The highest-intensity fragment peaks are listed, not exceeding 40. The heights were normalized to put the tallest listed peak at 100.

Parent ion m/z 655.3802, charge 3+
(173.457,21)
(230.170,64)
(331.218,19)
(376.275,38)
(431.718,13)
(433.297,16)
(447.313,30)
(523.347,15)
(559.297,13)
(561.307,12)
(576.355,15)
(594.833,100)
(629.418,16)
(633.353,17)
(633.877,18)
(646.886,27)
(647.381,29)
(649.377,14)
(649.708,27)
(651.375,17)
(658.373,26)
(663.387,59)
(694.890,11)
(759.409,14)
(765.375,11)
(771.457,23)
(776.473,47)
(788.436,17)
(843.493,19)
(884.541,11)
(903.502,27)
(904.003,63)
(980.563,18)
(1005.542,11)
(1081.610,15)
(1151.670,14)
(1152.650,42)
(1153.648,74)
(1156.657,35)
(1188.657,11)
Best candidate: (tmt)-TYRPLVNDISEAK(tmt) [99%]
Molecular formula: C82[13C]8H148N20[15N]2O26
Monoisotopic mass: 1963.1144 Da
Precursor error: +2.2 ppm
Explained intensity: 48%
Cleavages seen: 7 of 12
From protein: Uncharacterized protein CXorf66 (CXorf66, Q5JRM2)
Position in protein: 278-290
Species: Homo sapiens
Observed mass: 1963.119 Da
Order not fixed by the main ion series: Y2-V6, N7-D8
Annotation: 230.170 tag ion; 331.218 b1; 376.275 y1; 447.313 y2; 576.355 y3; 594.833 b8^2+; 633.353 b3-NH3; 649.377 precursor-H2O^3+; 649.708 precursor-NH3^3+; 651.375 b9^2+; 663.387 y4; 694.890 b10^2+; 759.409 b11^2+; 776.473 y5; 843.493 b5-NH3; 1005.542 y7; 1188.657 b8

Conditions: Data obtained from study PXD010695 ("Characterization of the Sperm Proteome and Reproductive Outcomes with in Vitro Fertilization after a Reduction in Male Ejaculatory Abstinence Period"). The origin of the sample is Homo sapiens. Recorded for this sample: material: sperm from semen; clinical group: normal. Protein digestion was performed with trypsin. Fragment spectra were generated by HCD and measured on Orbitrap Fusion.